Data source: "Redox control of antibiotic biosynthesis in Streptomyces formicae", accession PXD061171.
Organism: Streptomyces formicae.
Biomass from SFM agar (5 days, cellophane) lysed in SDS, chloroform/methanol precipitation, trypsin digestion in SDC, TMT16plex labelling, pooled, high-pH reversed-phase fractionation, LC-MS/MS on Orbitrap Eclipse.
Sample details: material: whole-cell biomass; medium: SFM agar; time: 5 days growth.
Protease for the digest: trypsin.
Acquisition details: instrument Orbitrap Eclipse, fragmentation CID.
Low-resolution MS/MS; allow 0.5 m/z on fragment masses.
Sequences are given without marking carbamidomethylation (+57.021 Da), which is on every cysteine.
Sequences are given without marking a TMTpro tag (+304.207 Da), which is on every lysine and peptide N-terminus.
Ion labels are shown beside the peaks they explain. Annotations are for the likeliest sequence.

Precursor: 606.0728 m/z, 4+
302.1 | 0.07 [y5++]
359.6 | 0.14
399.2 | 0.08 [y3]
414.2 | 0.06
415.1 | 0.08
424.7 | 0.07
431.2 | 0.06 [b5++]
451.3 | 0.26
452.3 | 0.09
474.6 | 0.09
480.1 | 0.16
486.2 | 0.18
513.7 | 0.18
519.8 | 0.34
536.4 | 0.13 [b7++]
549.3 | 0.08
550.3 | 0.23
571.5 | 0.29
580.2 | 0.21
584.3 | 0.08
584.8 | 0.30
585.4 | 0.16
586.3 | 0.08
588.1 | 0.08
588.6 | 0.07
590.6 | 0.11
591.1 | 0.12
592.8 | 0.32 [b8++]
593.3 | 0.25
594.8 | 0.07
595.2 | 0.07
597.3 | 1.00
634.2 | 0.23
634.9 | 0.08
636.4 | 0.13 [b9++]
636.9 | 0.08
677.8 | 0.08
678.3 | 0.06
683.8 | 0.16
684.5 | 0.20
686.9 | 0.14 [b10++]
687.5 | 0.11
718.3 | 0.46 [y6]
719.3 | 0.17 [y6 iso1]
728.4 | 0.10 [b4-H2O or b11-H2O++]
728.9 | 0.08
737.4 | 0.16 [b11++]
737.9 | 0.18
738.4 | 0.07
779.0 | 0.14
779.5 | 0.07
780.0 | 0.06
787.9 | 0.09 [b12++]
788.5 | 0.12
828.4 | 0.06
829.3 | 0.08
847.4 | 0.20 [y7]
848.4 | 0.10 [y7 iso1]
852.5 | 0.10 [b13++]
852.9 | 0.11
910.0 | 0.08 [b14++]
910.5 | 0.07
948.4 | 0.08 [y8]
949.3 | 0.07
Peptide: TALRDPLLSTTTEDGFSHR
Confidence: almost certain, 99%
Calculated monoisotopic mass: 2420.2620 Da
Error: +0.0 ppm
Explained intensity: 26%
Bonds covered: 10 of 18